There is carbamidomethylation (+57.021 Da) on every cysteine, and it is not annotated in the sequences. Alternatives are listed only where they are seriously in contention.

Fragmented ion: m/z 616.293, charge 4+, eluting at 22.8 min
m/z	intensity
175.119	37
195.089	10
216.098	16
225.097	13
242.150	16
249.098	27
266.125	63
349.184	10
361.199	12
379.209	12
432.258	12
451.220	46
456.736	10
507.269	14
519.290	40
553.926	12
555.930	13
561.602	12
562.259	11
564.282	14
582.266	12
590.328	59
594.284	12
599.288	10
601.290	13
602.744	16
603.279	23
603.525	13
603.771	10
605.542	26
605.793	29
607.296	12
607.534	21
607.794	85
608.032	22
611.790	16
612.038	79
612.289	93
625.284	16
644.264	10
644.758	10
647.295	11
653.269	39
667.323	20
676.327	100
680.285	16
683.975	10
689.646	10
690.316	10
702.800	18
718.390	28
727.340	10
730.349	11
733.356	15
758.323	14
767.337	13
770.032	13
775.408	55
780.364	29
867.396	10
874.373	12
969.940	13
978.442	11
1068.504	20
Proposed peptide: HQLQSADSSR(+0.98)HSGTGHGQASSAVR
Confidence in the match: fairly confident
Modified residues: citrullination on R10; Molecular formula: C97H156N38O38; Calculated monoisotopic mass: 2461.1443 Da; Bonds covered: 15 of 23; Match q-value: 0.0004; Protein match: Filaggrin (FLG, P20930); Location: 712-735; Taxon: Homo sapiens; Observed mass: 2461.143 Da
Marked peaks: 175.119 is y1+, 432.258 is y4+, 519.290 is y5+, 590.328 is y6+, 718.390 is y7+, 775.408 is y8+, 456.736 is y9++, 564.282 is y12++, 607.794 is y13++, 676.327 is y14++, 451.220 is y14+++, 561.602 is y17+++, 978.442 is y20++, 266.125 is b2+, 379.209 is b3+, 507.269 is b4+, 780.364 is b7+, 867.396 is b8+, 582.266 is b17+++, 599.288 is y13-NH3++, 667.323 is y14-H2O++, 969.940 is y20-NH3++, 249.098 is b2-NH3+, 361.199 is b3-H2O+, 767.337 is b15-NH3++, 611.790 is p-H2O++++, 612.038 is p-NH3++++, 195.089 is int. GH, 216.098 is int. QS, 225.097 is int. HS, 242.150 is int. QL, 612.289 is p-NH3++++ iso1

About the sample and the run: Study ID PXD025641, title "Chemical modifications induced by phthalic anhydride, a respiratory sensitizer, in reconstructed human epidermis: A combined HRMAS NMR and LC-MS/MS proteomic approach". Source organism: Homo sapiens. Conditions of this sample: material: reconstructed human epidermis. The protease used was trypsin. Acquisition was done on Q Exactive HF.